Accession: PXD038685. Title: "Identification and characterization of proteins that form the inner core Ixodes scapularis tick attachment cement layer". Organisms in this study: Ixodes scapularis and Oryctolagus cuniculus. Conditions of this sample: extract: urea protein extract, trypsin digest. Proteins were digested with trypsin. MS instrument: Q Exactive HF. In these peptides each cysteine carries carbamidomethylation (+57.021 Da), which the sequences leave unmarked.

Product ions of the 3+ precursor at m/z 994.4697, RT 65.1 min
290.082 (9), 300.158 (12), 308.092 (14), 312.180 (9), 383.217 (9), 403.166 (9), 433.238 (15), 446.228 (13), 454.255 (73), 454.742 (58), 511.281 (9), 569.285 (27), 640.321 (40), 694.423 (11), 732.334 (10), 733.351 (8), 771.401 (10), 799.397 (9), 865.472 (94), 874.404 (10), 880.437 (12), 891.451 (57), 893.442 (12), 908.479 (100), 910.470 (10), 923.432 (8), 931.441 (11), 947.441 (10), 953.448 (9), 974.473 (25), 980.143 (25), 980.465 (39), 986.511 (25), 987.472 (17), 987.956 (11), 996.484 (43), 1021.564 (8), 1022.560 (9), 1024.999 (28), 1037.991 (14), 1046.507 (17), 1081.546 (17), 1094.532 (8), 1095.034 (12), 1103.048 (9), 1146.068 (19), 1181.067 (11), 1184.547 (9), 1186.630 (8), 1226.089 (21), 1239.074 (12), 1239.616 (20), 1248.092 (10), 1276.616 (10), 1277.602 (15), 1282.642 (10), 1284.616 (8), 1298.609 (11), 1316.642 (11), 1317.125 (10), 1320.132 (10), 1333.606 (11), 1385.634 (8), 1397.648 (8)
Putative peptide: unknown
Measured neutral mass: 2980.387 Da